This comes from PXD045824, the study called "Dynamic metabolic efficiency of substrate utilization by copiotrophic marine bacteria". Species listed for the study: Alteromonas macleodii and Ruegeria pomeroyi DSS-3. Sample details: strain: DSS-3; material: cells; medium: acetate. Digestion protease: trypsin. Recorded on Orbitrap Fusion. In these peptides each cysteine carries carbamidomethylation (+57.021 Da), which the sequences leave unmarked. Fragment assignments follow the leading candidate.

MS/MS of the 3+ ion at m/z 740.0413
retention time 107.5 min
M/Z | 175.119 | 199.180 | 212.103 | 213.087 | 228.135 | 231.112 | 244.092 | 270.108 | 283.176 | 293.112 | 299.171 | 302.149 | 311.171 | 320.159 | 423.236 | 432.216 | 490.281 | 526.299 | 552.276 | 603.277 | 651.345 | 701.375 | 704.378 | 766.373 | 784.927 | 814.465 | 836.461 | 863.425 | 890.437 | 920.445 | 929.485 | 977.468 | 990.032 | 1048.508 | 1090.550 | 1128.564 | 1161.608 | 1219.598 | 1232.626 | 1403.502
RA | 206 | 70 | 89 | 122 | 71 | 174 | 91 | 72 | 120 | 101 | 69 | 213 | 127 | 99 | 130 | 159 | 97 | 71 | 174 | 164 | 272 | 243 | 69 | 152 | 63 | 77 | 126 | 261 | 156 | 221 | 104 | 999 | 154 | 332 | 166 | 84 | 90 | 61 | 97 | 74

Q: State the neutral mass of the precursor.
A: First m/z − 1.00728, then × 3: 2217.102 Da.

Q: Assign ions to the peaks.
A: 175.119 = y1 +R; 423.236 = y3 +TF; 552.276 = y4 +E; 651.345 = y5 +V; 766.373 = y6 +D; 863.425 = y7 +P; 432.216 = y7++; 920.445 = y8 +G; 977.468 = y9 +G; 1090.550 = y10 +L; 1219.598 = y11 +E; 526.299 = b6; 836.461 = b10; 1128.564 = b12 +YE; 212.103 = PGG internal; 213.087 = PD internal; 228.135 = LGG internal; 270.108 = GPD internal; 293.112 = YE internal; 299.171 = LGQ internal; 311.171 = PGGV internal; 320.159 = GVY internal; 603.277 = PGGVYE internal

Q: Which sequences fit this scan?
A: GVLGQAPGGVYELGGPDVETFR (confidence 99%)